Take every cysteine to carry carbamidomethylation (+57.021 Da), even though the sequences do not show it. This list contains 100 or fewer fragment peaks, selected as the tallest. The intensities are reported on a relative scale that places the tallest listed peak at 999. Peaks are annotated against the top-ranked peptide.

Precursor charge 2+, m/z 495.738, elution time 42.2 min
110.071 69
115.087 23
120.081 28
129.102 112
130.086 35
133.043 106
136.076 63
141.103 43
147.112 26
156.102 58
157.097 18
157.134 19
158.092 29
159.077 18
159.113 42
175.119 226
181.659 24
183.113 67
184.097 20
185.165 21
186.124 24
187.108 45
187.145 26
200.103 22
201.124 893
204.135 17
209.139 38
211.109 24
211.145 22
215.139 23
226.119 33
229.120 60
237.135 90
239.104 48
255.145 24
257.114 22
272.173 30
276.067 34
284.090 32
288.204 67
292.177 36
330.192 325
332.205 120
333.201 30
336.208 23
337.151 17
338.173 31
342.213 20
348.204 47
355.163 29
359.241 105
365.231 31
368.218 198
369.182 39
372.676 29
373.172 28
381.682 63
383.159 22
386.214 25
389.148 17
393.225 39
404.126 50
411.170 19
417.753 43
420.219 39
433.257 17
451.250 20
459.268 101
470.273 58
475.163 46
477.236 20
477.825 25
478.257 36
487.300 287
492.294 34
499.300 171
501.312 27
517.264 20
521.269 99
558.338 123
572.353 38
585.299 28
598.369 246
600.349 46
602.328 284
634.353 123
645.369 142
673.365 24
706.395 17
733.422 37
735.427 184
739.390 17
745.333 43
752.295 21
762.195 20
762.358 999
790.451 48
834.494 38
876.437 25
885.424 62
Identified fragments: 175.119 is y1 +R; 288.204 is y2 +I; 359.241 is y3 +A; 487.300 is y4 +Q; 602.328 is y5 +D; 762.358 is y6 +C; 381.682 is y6(2+); 229.120 is b2 +DI; 389.148 is b3 +C; 158.092 is y1-17; 342.213 is y3-17; 470.273 is y4-17; 585.299 is y5-17; 745.333 is y6-17; 372.676 is y6-18(2+); 373.172 is y6-17(2+); 211.109 is b2-18; 201.124 is a2; 200.103 is QA internal; 276.067 is CD internal; 404.126 is CDQ internal; 475.163 is CDQA internal; 133.043 is immonium C(cam)
Interpretation: DICDQAIR (confident, 99%)
Modified residues: only the fixed ones | Chemical formula: C39H67N13O15S | Theoretical neutral mass: 989.4600 Da | Matched intensity: 46% | Cleavages seen: 6 of 7 | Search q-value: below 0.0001 | Source protein: Acyl-[acyl-carrier-protein] dehydrogenase MbtN (mbtN, P9WQF9) | Species: Mycobacterium tuberculosis | Measured neutral mass: 989.461 Da

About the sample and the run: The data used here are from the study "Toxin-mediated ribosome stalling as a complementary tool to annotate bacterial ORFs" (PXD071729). The analysed material came from Mycobacterium tuberculosis H37Rv. Digest: trypsin. Instrument | Orbitrap Eclipse.